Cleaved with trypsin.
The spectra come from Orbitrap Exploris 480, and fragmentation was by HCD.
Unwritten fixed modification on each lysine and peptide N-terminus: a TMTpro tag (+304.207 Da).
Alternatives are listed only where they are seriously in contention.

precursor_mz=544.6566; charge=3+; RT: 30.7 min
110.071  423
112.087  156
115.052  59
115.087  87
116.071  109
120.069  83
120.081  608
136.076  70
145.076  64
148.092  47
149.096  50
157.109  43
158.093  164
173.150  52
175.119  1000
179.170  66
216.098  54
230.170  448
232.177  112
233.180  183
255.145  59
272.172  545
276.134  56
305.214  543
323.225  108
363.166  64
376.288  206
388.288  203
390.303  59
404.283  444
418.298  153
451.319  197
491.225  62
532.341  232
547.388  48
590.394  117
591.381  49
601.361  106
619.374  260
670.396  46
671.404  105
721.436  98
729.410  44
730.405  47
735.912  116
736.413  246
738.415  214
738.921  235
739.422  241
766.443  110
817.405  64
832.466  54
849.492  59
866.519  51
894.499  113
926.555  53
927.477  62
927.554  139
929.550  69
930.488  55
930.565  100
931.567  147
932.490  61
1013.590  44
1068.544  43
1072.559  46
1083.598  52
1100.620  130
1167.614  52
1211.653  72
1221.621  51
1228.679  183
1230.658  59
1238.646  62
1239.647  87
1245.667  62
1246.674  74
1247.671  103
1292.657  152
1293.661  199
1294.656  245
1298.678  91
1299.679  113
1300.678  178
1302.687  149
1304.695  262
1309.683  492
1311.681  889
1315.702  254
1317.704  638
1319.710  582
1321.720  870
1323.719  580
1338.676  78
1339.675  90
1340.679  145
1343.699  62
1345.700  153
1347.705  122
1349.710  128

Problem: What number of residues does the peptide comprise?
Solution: Number of residues: 8.

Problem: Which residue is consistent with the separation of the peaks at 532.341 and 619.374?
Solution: For a gap of 87.033, the match is serine (S), with residue mass 87.032.

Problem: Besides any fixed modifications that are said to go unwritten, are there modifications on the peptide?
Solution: The answer is no.

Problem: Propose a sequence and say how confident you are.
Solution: {"VQSFQMKR": "99%"}

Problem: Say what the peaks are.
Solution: 175.12 (y1) | 866.52 (y4) | 1013.59 (y5) | 1100.62 (y6) | 1228.68 (y7) | 404.28 (b1) | 532.34 (b2) | 619.37 (b3) | 766.44 (b4) | 894.50 (b5) | 157.11 (y1-H2O) | 158.09 (y1-NH3) | 590.39 (y2-NH3) | 721.44 (y3-NH3) | 849.49 (y4-NH3) | 1083.60 (y6-NH3) | 1211.65 (y7-NH3) | 601.36 (b3-H2O) | 376.29 (a1) | 591.38 (a3) | 363.17 (internal QSF) | 491.23 (internal QSFQ) | 112.09 (Imm-R-NH3) | 120.08 (Imm-F) | 305.21 (whole tag)

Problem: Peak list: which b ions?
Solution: b1, b2, b3, b4 and b5.

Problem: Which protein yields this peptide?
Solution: Vacuolar protein sorting-associated protein 35 (VPS35, Q96QK1), residues 25 to 32.

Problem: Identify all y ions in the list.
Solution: y1, y4, y5, y6 and y7.